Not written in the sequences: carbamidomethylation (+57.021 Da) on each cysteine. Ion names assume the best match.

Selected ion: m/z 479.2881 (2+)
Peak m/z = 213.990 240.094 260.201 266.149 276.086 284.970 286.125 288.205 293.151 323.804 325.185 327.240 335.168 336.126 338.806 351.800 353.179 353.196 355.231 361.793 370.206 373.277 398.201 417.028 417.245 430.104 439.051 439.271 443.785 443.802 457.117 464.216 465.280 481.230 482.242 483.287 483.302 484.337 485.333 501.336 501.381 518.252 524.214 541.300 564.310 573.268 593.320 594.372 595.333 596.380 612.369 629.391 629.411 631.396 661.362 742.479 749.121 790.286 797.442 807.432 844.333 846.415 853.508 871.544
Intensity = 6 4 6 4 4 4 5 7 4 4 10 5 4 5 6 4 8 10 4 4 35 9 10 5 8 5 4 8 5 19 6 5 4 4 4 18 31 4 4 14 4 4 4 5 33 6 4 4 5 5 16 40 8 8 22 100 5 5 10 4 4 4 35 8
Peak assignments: 260.201 = y2 +LK, 373.277 = y3 +L, 501.336 = y4 +Q, 742.479 = y6 +QL
ID: GGTQLQLLK, 60%; GGTLQQLLK, 30%
Measured neutral mass: 956.562 Da

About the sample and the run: The sample originates from Bos taurus. The sample: strain: Holstein (donor dams); material: pooled embryos; setting: developed in vivo; time: 8-12 cell stage. Proteolytic enzyme: trypsin. Which instrument? timsTOF Pro.